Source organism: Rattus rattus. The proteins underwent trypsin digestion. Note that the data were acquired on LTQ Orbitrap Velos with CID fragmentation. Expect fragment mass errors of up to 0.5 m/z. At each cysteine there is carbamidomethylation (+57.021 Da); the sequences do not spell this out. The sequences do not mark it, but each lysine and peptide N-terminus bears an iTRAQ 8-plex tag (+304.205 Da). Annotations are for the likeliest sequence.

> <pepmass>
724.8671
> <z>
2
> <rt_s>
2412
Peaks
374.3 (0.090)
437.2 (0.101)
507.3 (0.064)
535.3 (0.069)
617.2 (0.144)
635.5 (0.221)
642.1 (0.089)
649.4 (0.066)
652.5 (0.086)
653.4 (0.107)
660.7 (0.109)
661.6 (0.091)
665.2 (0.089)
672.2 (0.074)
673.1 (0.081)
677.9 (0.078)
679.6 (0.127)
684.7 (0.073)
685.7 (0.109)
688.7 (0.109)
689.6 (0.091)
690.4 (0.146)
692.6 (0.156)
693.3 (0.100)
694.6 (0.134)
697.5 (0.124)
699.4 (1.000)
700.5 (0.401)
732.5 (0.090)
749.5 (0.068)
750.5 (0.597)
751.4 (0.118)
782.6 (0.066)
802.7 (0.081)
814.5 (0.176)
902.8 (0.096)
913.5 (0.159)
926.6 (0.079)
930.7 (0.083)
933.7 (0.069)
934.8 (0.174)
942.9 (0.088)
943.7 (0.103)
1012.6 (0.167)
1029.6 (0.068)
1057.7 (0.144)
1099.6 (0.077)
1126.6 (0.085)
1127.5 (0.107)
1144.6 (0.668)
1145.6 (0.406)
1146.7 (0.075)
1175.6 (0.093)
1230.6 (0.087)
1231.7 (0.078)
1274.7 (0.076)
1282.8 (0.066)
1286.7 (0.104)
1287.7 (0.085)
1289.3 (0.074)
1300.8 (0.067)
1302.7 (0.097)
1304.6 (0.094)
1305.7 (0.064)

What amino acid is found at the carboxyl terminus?
Arginine, i.e. R.

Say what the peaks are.
  699.4 y5+
  814.5 y6+ +D
  943.7 y7+ +E
  1057.7 y8+ +N
  635.5 b3+ +SNE
  750.5 b4+ +D
  913.5 b5+ +Y
  1012.6 b6+ +V
  1175.6 b7+ +Y
  1274.7 b8+ +V
  926.6 y7-NH3+
  732.5 b4-H2O+
  700.5 y5+ isotope
  751.4 b4+ isotope

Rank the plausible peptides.
SNEDYVYVR
Certainty: 99%
Not ruled out: none found

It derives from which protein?
Human immunodeficiency virus type I enhancer-binding protein 2 homolog (Hivep2, Q00900, Rattus norvegicus), residues 1775 to 1783; the same sequence is also encoded elsewhere (other genes: 3).